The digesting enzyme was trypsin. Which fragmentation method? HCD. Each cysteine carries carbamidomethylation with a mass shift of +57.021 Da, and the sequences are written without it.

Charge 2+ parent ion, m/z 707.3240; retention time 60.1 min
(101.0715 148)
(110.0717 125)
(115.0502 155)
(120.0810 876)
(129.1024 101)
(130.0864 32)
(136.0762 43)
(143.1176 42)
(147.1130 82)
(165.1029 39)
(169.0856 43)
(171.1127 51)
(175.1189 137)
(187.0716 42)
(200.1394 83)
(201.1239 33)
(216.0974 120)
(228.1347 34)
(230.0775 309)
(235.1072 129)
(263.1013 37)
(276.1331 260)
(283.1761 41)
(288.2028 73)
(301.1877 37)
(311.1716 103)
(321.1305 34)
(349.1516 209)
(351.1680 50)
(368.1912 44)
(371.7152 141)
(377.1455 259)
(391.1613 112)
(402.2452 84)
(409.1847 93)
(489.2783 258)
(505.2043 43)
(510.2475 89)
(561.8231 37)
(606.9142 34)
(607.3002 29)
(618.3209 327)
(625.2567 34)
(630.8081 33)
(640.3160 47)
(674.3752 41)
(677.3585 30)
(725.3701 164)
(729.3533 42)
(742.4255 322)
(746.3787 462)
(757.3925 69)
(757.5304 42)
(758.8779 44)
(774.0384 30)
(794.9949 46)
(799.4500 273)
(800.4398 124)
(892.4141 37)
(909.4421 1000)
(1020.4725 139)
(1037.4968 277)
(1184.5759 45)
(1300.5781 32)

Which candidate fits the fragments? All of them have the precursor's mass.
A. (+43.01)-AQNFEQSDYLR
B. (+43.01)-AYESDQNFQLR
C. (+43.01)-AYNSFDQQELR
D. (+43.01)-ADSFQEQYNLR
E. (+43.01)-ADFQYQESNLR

Pick E, (+43.01)-ADFQYQESNLR. Matched b and y ions: 3 for A, 3 for B, 3 for C, 6 for D and 13 for E.

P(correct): 0.99
Explained peaks:
y7: 909.44
imm. F: 120.08
y6: 746.38
y5: 618.32
b2: 230.08
y8: 1037.50
internal FQ: 276.13
b3: 377.15
y4: 489.28
a3: 349.15
b1: 115.05
imm. Q: 101.07
y8-NH3: 1020.47
y1: 175.12
internal DF-CO: 235.11
internal DFQ: 391.16
y8-H2O^2: 510.25
y3: 402.25
internal NL-CO: 200.14
y2: 288.20
y9: 1184.58
imm. Y: 136.08
b4: 505.20
y6-NH3: 729.35
y7-NH3: 892.41
internal DF: 263.10
internal NL: 228.13